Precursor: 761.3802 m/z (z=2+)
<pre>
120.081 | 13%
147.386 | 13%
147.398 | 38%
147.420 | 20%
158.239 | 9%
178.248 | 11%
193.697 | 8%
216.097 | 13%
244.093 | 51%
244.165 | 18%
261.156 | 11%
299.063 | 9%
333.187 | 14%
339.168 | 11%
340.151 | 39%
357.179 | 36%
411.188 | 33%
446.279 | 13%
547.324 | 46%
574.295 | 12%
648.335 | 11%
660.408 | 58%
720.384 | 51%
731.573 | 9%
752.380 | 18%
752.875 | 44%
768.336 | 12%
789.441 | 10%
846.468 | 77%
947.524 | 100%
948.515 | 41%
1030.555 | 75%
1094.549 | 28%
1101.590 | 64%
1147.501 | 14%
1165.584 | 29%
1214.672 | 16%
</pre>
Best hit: QDLAM(ox)TGELTLTGR [0.99]
Mods: oxidation on M5
Chemical formula: C62H108N18O24S
Calculated monoisotopic mass: 1520.7505 Da
Error: -3.0 ppm
Explained intensity: 73%
Bonds covered: 10 of 13
Organism: Trichoplusia ni
Labelled peaks:
mz,ion
216.097,a(2)
244.093,b(2)
333.187,y(3)
339.168,b(3)-H2O
340.151,b(3)-NH3
357.179,b(3)
411.188,b(4)-NH3
446.279,y(4)
547.324,y(5)
574.295,y(11)-H2O^2+
660.408,y(6)
752.380,parent-H2O^2+
752.875,parent-NH3^2+
789.441,y(7)
846.468,y(8)
947.524,y(9)
1030.555,y(10)-CH4SO
1094.549,y(10)
1101.590,y(11)-CH4SO
1165.584,y(11)
1214.672,y(12)-CH4SO

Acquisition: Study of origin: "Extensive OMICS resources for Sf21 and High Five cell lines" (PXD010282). Species in the dataset: Spodoptera frugiperda and Trichoplusia ni. Conditions of this sample: strain: High Five; material: cells; extract: tryptic peptides, high pH reversed-phase prefractionated; method: MaxQuant Andromeda peak list, HCD FTMS. Protease for the digest: trypsin. Peaks come from MaxQuant's processed lists, in which most multiply charged fragments are given as 1+.